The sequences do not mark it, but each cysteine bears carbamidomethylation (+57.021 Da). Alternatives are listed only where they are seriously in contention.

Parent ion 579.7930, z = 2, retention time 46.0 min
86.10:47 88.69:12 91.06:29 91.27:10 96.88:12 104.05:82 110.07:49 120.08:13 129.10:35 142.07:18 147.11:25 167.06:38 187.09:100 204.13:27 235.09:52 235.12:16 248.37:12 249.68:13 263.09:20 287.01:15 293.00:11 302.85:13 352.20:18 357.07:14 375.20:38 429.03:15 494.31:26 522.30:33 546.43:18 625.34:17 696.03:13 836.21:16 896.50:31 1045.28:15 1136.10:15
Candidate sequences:
* MMGLTLHPMK: 90%
Modified residues: none
Chemical formula: C50H87N13O12S3
Error: -3.9 ppm
Matched intensity: 45%
Bond coverage: 4 of 9
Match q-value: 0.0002
Protein match: Nitrogen regulatory protein P-II (glnB, A0A0K2GFB2)
Residues: 1-10
Precursor neutral mass: 1157.571 Da
Marked peaks: 86.10 -> immonium L/I, 104.05 -> immonium M, 110.07 -> immonium H, 129.10 -> y1-H2O, 147.11 -> y1, 235.09 -> a2, 263.09 -> b2, 352.20 -> TLH internal, 375.20 -> y3, 625.34 -> y5, 896.50 -> y8

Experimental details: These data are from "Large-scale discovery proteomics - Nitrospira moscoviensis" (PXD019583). The sample was prepared from Nitrospira moscoviensis. Conditions of this sample: run type: fraction series; strain: M-1; genome: NZ_CP011801.1; material: cells; medium: NOB mineral salts medium with nitrite; setting: membrane bioreactor, steady state; extract: soluble protein fraction, high pH reversed-phase fractionated; fraction: high pH fraction 7. The proteins were cleaved with trypsin. MS used: Q Exactive.